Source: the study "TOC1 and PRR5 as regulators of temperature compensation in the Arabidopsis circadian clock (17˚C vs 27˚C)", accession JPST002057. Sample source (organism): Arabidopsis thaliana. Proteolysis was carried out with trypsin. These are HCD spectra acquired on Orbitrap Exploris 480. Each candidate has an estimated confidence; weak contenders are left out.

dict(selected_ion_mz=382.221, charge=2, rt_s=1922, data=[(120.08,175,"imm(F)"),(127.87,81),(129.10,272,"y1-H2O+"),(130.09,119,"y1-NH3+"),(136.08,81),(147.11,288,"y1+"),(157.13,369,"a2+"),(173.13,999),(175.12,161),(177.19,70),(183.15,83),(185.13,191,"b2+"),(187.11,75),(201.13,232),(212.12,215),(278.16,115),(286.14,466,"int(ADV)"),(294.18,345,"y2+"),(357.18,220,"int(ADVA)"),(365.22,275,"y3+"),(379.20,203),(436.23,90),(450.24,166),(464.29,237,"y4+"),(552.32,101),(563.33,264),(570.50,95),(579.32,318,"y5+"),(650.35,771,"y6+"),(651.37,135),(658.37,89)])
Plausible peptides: {"IADVAFK": "99%"}
Modified residues: none; Molecular formula: C36H58N8O10; Observed mass: 762.427 Da; Residues the ladder does not order: none